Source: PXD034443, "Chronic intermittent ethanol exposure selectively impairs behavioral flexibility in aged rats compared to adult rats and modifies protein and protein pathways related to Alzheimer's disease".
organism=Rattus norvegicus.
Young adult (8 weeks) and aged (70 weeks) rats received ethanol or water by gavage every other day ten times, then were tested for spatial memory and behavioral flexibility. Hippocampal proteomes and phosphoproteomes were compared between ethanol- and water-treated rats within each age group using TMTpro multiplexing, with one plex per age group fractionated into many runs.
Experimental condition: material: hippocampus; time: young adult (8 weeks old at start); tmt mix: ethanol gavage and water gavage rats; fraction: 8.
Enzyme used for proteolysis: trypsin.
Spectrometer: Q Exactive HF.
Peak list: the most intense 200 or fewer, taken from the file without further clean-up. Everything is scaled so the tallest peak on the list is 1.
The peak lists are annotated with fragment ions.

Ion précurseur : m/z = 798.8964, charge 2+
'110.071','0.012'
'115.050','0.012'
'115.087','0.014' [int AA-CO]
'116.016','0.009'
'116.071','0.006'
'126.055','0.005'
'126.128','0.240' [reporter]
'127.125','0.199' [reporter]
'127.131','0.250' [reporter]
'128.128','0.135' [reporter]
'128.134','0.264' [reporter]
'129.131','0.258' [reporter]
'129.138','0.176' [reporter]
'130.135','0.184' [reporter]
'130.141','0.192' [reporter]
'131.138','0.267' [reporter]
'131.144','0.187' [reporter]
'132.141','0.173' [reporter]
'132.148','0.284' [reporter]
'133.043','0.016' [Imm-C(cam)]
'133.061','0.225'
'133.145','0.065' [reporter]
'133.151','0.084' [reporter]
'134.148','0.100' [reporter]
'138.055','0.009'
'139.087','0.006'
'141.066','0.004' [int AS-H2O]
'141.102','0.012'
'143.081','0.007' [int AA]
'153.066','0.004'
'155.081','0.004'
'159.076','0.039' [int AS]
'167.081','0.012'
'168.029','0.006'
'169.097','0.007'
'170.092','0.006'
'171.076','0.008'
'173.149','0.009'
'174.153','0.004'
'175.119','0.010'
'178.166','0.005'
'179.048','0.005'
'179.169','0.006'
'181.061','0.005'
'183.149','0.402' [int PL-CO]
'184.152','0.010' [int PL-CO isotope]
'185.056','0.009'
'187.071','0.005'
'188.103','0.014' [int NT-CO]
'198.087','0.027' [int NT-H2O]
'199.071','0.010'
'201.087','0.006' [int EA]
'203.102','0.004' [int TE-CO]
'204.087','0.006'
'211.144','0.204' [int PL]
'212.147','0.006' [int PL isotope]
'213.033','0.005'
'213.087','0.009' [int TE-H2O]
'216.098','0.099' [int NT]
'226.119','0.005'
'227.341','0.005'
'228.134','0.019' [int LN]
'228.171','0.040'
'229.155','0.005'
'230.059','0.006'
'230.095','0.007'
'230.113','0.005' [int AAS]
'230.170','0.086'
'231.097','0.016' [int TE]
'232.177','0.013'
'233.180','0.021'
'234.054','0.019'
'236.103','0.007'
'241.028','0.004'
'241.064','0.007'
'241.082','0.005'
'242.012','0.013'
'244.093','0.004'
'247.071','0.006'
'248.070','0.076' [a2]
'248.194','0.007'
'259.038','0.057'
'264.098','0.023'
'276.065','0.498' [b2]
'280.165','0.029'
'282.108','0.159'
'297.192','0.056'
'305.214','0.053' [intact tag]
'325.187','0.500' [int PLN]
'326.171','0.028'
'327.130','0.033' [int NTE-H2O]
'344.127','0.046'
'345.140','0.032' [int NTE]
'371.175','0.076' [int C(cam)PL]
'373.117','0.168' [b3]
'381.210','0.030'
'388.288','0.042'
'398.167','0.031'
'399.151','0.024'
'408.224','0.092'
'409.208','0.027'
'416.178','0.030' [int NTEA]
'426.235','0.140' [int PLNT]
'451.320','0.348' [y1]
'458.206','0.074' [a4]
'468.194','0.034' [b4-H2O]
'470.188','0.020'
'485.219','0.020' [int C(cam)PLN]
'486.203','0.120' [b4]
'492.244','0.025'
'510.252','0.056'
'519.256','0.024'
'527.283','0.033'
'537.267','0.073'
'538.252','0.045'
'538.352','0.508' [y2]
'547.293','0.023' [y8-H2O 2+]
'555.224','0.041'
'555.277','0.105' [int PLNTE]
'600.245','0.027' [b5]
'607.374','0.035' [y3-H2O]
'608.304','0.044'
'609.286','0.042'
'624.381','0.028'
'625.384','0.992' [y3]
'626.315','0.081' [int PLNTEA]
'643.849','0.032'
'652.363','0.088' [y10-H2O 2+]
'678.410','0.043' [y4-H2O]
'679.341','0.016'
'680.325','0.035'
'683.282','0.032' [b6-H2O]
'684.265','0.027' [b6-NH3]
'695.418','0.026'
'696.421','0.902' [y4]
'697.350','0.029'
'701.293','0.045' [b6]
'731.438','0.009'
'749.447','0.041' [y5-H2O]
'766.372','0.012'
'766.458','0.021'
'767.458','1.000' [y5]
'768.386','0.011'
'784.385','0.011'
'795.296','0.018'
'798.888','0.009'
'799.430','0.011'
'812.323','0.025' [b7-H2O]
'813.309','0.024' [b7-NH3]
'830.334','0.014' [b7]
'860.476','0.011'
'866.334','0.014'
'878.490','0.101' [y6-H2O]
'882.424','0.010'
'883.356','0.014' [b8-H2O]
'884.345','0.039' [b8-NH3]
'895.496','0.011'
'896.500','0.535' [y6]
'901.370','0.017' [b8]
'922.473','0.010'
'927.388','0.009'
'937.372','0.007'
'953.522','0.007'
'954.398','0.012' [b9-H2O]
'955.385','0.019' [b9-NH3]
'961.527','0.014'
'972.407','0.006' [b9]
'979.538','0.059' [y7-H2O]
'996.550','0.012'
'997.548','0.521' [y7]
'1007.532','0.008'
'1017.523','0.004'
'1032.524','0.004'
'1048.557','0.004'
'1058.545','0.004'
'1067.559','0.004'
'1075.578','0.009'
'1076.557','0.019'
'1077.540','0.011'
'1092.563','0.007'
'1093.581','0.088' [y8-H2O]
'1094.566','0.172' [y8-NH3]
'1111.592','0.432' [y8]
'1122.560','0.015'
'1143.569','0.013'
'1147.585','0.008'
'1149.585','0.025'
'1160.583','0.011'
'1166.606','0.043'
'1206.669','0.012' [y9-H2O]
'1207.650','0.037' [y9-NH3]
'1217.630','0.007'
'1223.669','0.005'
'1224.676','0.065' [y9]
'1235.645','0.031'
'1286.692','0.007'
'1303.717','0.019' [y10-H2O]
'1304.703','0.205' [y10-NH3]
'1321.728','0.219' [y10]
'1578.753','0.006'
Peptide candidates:
* DC(cam)PLNTEAASSK(tmtpro), 99%
Mods: carbamidomethylation on C2 and a TMTpro tag on K12; Theoretical neutral mass: 1595.7786 Da; Error: -0.2 ppm; Explained intensity: 84%; Backbone bonds with an ion: 10 of 11; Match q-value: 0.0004; From protein: AP-1 complex subunit beta-1 (Ap1b1, P52303)